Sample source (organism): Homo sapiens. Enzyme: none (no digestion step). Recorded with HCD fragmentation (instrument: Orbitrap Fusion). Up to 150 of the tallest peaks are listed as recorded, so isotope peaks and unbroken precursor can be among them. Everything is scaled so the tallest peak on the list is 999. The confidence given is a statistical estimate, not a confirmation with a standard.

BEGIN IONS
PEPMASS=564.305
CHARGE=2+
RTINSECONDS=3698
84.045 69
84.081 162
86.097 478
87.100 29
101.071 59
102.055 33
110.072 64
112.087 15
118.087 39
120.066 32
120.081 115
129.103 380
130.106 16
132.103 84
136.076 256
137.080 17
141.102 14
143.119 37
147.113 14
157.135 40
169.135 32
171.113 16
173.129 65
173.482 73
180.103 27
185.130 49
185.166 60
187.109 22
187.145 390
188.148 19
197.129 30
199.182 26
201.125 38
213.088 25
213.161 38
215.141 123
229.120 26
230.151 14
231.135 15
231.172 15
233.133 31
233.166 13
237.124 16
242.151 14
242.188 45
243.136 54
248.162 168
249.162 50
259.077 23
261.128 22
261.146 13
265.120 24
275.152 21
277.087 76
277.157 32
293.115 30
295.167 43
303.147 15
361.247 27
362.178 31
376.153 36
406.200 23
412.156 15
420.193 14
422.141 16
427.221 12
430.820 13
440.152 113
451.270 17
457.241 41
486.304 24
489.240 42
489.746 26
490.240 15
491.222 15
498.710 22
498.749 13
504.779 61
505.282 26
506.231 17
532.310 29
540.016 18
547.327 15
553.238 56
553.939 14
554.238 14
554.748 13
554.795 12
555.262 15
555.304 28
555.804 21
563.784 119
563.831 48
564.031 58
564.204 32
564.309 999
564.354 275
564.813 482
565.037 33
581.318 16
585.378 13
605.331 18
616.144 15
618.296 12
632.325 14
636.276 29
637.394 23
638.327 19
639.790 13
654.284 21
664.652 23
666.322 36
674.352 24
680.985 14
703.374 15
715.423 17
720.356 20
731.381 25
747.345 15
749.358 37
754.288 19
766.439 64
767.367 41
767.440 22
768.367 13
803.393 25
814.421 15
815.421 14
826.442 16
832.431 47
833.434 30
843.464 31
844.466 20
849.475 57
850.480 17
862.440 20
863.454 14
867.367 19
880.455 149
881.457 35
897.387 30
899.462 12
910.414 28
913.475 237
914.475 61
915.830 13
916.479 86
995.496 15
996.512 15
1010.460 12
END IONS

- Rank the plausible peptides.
  * TLM(+15.99)EYLIKT - 0.99

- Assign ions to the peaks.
  y1 120.07
y2 248.16
y3 361.25
y5 637.39
y6 766.44
y7 913.48
y7(2+) 457.24
b2 215.14
b3 362.18
b4 491.22
b5 654.28
b6 767.37
b7 880.46
b8(2+) 504.78
y1-H2O 102.06
y2-H2O 230.15
y2-NH3 231.14
y7-CH4SO 849.48
b2-H2O 197.13
b4-CH4SO 427.22
b5-H2O 636.28
b6-CH4SO 703.37
b6-H2O 749.36
b7-H2O 862.44
a2 187.15
precursor-CH4SO(2+) 532.31
precursor-H2O(2+) 555.30
precursor(2+) 564.31
LM(+15.99)-CO internal 233.13
IK internal 242.19
YL-CO internal 249.16
M(+15.99)E-H2O internal 259.08
LM(+15.99) internal 261.13
EY-CO internal 265.12
M(+15.99)E internal 277.09
YL internal 277.16
EY internal 293.12
EYL internal 406.20
M(+15.99)EY-H2O internal 422.14
M(+15.99)EY internal 440.15
LM(+15.99)EY internal 553.24
imm E-H2O 84.05
imm K-NH3 84.08
imm L/I 86.10
imm Y 136.08
imm L/I M+1 87.10
imm Y M+1 137.08
a2 M+1 188.15
b8(2+) M+1 505.28
LM(+15.99)EY internal M+1 554.24
precursor-H2O(2+) M+1 555.80
precursor(2+) M+1 564.81
y6 M+1 767.44
b6 M+1 768.37
y7-CH4SO M+1 850.48
b7 M+1 881.46
y7 M+1 914.48